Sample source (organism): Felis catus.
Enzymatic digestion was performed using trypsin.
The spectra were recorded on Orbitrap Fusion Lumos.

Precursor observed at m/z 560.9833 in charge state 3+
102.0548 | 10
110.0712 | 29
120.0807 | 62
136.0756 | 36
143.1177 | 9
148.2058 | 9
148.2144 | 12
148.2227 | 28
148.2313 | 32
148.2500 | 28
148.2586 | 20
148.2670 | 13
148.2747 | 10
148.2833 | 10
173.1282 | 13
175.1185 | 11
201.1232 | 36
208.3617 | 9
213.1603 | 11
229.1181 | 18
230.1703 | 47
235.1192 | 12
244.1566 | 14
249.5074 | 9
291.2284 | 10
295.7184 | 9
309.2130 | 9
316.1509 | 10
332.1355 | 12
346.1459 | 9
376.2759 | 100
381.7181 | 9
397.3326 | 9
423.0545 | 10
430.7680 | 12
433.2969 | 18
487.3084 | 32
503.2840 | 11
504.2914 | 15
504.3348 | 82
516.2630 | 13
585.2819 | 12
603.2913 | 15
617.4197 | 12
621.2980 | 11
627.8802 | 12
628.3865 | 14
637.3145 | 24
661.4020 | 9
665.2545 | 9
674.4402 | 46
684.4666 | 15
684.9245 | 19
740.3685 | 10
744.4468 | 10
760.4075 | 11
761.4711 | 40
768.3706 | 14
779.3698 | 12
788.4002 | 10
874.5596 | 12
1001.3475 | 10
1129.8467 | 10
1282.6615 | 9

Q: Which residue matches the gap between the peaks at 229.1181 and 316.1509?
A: Subtraction gives 87.0328, which matches the residue mass of serine (S) (87.0320).

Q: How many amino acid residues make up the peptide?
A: Number of residues: 13.

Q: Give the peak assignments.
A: immonium E (102.0548), immonium Y (136.0756), a2 (201.1232), b2 (229.1181), cleaved tag (230.1703), y2-NH3²⁺ (244.1566), y3²⁺ (309.2130), b3 (316.1509), y1 (376.2759), y2-NH3 (487.3084), y2 (504.3348), b5 (516.2630), y3 (617.4197), y4 (674.4402), y5-NH3 (744.4468), y5 (761.4711), y6 (874.5596)

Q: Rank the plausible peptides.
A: VESLSYQLSGLQK(+229.16)
Conf.: 99%
Not ruled out: none close

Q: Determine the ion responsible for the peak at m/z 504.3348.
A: m/z 504.3348 is labelled y2, which refers to the last 2 residues (QK), charge 1+.

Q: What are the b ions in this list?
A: b2, b3 and b5.

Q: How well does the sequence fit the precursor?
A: The computed m/z is 560.9838; the error is therefore -1.0 ppm.